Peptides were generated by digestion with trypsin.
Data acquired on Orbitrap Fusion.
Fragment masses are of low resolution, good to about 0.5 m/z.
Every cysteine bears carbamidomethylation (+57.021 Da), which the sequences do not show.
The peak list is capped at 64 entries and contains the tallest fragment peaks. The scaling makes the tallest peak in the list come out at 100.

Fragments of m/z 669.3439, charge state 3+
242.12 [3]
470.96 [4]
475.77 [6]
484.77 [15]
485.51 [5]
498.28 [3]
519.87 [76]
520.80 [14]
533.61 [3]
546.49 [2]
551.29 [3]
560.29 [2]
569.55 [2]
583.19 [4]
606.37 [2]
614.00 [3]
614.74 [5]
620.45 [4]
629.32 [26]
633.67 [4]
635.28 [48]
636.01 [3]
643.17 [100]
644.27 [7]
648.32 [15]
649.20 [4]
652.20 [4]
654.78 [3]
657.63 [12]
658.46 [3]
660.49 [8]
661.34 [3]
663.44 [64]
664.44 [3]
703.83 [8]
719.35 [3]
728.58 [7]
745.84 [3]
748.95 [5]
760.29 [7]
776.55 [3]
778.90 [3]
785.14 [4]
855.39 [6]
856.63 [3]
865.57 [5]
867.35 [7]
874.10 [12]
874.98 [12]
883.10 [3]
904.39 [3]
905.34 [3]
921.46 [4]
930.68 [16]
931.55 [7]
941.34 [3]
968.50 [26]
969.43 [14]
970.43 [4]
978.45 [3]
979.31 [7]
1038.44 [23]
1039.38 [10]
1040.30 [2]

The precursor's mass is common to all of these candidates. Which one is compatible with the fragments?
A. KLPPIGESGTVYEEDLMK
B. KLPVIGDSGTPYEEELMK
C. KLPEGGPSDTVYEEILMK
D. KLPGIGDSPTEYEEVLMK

Pick B, KLPVIGDSGTPYEEELMK.

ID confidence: 99%
Marked peaks: {"b2": 242.12, "b10²⁺": 484.77, "y8²⁺ or y4": 519.87, "b5": 551.29, "b12²⁺": 614.74, "parent-H2O³⁺": 663.44, "y6-H2O": 760.29, "b9": 867.35, "y16-H2O²⁺": 874.10, "b17²⁺ or y17-H2O²⁺": 930.68, "y7": 941.34, "b10": 968.50, "b10 M+1": 969.43, "y8": 1038.44, "y8 M+1": 1039.38}